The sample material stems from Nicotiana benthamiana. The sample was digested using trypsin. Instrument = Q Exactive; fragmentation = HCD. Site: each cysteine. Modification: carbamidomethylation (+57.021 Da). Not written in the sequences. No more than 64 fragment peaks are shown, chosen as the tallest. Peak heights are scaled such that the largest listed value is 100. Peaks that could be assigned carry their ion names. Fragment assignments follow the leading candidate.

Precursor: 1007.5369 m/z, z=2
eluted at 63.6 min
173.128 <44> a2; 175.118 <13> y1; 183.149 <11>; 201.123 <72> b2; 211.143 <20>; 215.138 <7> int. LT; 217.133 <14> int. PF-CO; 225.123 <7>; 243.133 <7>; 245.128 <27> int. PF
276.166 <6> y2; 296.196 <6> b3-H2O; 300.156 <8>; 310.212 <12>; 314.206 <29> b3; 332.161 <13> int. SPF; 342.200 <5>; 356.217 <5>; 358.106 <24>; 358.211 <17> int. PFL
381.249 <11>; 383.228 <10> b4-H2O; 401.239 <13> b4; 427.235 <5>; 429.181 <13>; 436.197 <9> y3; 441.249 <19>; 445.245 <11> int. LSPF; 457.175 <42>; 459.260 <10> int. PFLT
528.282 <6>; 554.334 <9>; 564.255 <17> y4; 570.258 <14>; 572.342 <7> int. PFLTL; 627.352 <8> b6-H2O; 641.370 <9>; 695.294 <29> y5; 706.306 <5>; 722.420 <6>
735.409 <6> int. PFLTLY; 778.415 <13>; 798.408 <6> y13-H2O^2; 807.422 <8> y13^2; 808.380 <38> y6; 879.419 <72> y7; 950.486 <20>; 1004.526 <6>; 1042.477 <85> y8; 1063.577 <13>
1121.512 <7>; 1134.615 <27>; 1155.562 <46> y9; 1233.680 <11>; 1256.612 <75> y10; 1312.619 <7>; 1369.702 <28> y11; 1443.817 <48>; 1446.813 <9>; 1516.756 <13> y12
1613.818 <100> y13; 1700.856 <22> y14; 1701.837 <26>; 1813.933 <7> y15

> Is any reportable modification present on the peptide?
No.

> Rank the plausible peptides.
SILSPFLTLYALMQCTR
Reliability: probable

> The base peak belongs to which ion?
m/z 1613.818, ion y13, the last 13 residues (PFLTLYALMQCTR), charge 1+.

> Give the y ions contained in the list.
y1, y2, y3, y4, y5, y6, y7, y8, y9, y10, y11, y12, y13, y14 and y15.

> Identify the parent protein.
Cysteine-rich repeat secretory protein 55 (LOC104220447, A0A1U7VNZ3, Nicotiana sylvestris), residues 176 to 192 (shared; other genes: 2).

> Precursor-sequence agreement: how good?
The calculated value is m/z 1007.5286, and the resulting error is +8.2 ppm.